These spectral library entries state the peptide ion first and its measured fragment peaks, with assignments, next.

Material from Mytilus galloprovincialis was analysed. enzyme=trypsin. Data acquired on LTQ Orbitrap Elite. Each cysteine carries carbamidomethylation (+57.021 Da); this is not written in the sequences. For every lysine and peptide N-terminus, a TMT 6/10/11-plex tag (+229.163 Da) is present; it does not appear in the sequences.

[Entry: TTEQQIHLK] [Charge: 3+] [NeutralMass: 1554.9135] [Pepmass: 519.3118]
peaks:
"101.070","13" "imm(Q)"
"102.055","3" "imm(E)"
"110.071","46" "imm(H)"
"136.075","8"
"176.159","3"
"188.159","4"
"188.508","2"
"223.156","4"
"230.170","43" "intact tag"
"240.098","4"
"248.180","3"
"251.150","6"
"252.059","2"
"253.241","58"
"255.248","4"
"255.261","71"
"259.274","100"
"287.192","3"
"301.243","4"
"329.239","4"
"331.218","5" "b1"
"371.974","2"
"376.275","36" "y1"
"409.597","2"
"432.265","8" "b2"
"463.305","3"
"477.325","2"
"482.256","5"
"489.359","40" "y2"
"533.313","3" "a3"
"560.301","4"
"561.307","35" "b3"
"564.355","3"
"570.297","4"
"577.836","2"
"578.333","6"
"603.205","2"
"626.417","32" "y3"
"637.448","3"
"661.371","9" "a4"
"689.365","42" "b4"
"706.391","5"
"713.342","3"
"722.218","3"
"730.408","3"
"739.500","4" "y4"
"750.432","3"
"789.428","16" "a5"
"796.522","3"
"817.424","43" "b5"
"838.130","3"
"841.829","3"
"857.457","3"
"878.491","21"
"880.497","33"
"882.502","7"
"930.506","5" "b6"
"930.897","3"
"1015.945","3"
"1312.639","3"
"1392.845","5"
"1421.363","3"
"1471.814","4"
"1541.023","3"
END
Confidence: 99%

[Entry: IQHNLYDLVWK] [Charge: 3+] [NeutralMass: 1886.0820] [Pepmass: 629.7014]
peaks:
"110.071","30" "imm(H)"
"120.081","16"
"136.076","14" "imm(Y)"
"141.103","3"
"157.133","3"
"159.092","6" "imm(W)"
"176.123","4"
"188.160","4"
"200.140","4"
"230.170","53" "intact tag"
"253.242","71"
"257.255","79"
"261.269","100"
"279.098","4" "YD internal"
"315.260","3" "a1"
"343.254","9" "b1"
"371.241","8"
"376.275","40" "y1"
"377.240","3"
"389.978","3"
"451.453","4"
"463.218","3"
"471.313","55" "b2"
"504.335","4"
"507.831","4"
"562.355","66" "y2"
"572.660","3"
"577.409","4"
"580.377","9" "a3"
"592.811","4"
"608.372","34" "b3"
"624.308","3"
"648.340","4"
"661.424","21" "y3"
"691.342","3"
"693.337","3"
"703.131","3"
"722.419","14" "b4"
"733.535","4"
"741.424","8"
"774.511","10" "y4"
"780.482","3"
"834.167","3"
"857.963","4"
"864.549","4"
"879.555","3"
"888.492","3"
"889.535","17" "y5"
"917.587","5"
"945.402","4"
"1052.599","5" "y6"
"1070.864","4"
"1114.589","5"
"1228.872","4"
"1263.495","4"
"1270.772","4"
"1281.517","4"
"1323.081","4"
"1328.222","4"
"1378.244","3"
"1436.717","5"
"1462.891","6"
"1511.637","4"
"1560.091","5"
END
Confidence: 99%

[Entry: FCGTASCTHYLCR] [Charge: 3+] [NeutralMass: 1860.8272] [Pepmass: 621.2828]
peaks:
"110.071","84" "imm(H)"
"120.080","12" "imm(F)"
"133.043","27" "imm(C(cam))"
"136.075","8" "imm(Y)"
"141.066","5"
"158.092","5" "y1-NH3"
"175.119","20" "y1"
"195.087","5"
"230.170","28" "intact tag"
"239.113","8" "TH internal"
"251.247","26"
"255.260","35"
"257.254","36"
"259.274","41"
"261.268","64"
"273.133","9" "HY-CO internal"
"274.120","8" "LC internal"
"301.129","8" "HY internal"
"318.122","22" "y2-NH3"
"335.149","13" "y2"
"349.243","6" "a1"
"376.272","6"
"377.237","14" "b1"
"394.264","7"
"396.201","5"
"399.144","5" "CTH internal"
"446.259","5"
"447.309","5"
"448.233","27" "y3"
"509.271","7" "a2"
"537.267","22" "b2"
"566.295","5" "a3"
"594.290","31" "b3"
"611.295","100" "y4"
"667.339","29" "a4"
"677.327","23" "b4-H2O"
"695.336","51" "b4"
"706.486","5"
"731.323","6" "y5-NH3"
"738.373","14" "a5"
"748.354","52" "y5"
"763.409","6"
"766.373","40" "b5"
"835.390","16" "b6-H2O"
"849.401","31" "y6"
"850.492","13"
"853.405","31" "b6"
"922.422","8"
"985.442","18" "a7"
"1009.426","17" "y7"
"1013.431","10" "b7"
"1079.449","6"
"1084.589","12"
"1086.483","7" "a8"
"1086.592","11"
"1096.469","36" "y8"
"1114.475","9" "b8"
"1167.496","19" "y9"
"1306.471","5"
"1325.556","10"
"1396.624","5"
"1517.804","7"
"1579.845","5"
"1774.725","6"
END
Confidence: 99%

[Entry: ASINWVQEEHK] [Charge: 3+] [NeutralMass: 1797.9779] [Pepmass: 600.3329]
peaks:
"110.070","25" "imm(H)"
"159.091","51" "imm(W)"
"230.170","39" "intact tag"
"251.247","47"
"253.242","47"
"257.255","48"
"259.274","59"
"261.268","60"
"376.276","33" "y1"
"388.238","16" "b2"
"473.328","18" "a3"
"501.323","24" "b3"
"513.334","18" "y2"
"587.371","10" "a4"
"615.366","100" "b4"
"642.378","11" "y3"
"771.415","14" "y4"
"773.449","21" "a5"
"801.445","30" "b5"
"882.452","12" "y5-NH3"
"899.478","13" "y5"
END
Confidence: 99%

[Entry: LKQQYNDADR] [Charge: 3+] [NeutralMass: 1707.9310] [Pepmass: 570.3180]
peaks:
"110.071","3"
"116.070","3"
"136.076","6" "imm(Y)"
"158.092","6" "y1-NH3"
"173.149","2"
"175.119","29" "y1"
"188.160","4"
"230.170","44" "intact tag"
"253.241","67"
"255.249","5"
"257.255","72"
"259.260","3"
"259.274","100"
"273.119","5" "y2-NH3"
"315.259","7" "a1"
"343.254","7" "b1"
"349.304","3"
"361.183","23" "y3"
"376.276","6"
"444.255","3"
"444.302","15"
"445.789","4"
"476.208","3" "y4"
"488.332","3"
"542.386","2"
"543.385","3"
"573.225","3" "y5-NH3"
"590.250","3" "y5"
"671.443","3"
"753.315","8" "y6"
"767.904","3"
"803.426","3"
"881.370","7" "y7"
"962.562","5"
"980.539","4"
"981.517","5"
"982.542","3"
"983.537","7"
"1009.430","7" "y8"
"1047.422","2"
"1190.626","4"
"1192.635","6"
"1209.551","4"
"1233.340","2"
"1311.968","2"
"1322.629","3"
"1323.655","3"
"1348.072","2"
"1376.669","4"
"1377.664","13"
"1380.681","4"
"1392.680","14"
"1394.688","34"
"1396.692","3"
"1397.693","6"
"1398.696","11"
"1400.688","11"
"1549.425","3"
"1551.813","19"
"1554.814","7"
"1562.437","2"
"1599.039","3"
"1689.281","3"
"1714.760","4"
END
Confidence: 99%

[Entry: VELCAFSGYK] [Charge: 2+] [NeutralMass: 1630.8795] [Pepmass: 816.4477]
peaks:
"110.071","8"
"120.081","4" "imm(F)"
"136.076","4" "imm(Y)"
"188.160","7"
"230.170","76" "intact tag"
"253.242","51"
"257.255","75"
"259.262","5"
"259.275","100"
"301.244","18" "a1"
"329.239","13" "b1"
"345.197","4"
"351.311","4"
"376.276","14" "y1"
"385.154","4"
"430.286","7" "a2"
"458.281","40" "b2"
"509.264","6"
"539.339","7" "y2"
"543.366","6" "a3"
"571.365","11" "b3"
"596.361","7" "y3"
"679.553","4"
"683.391","18" "y4"
"703.403","11" "a4"
"711.871","4"
"731.397","23" "b4"
"774.437","6" "a5"
"802.435","14" "b5"
"830.459","12" "y5"
"896.034","3"
"901.500","12" "y6"
"921.508","8" "a6"
"949.496","5" "b6"
"966.171","4"
"971.101","4"
"1001.841","3"
"1011.469","4"
"1033.992","4"
"1036.523","5" "b7"
"1061.525","14" "y7"
"1085.157","4"
"1119.875","4"
"1121.472","4"
"1124.524","4"
"1142.525","5"
"1157.410","4"
"1174.601","5" "y8"
"1188.196","3"
"1214.239","4"
"1242.604","4"
"1303.650","10" "y9"
"1332.496","4"
"1431.787","4"
"1446.188","6"
"1456.345","4"
"1473.745","10"
"1474.756","69"
"1489.901","4"
"1518.145","6"
"1552.186","5"
"1553.997","4"
"1560.279","6"
"1579.948","5"
END
Confidence: 99%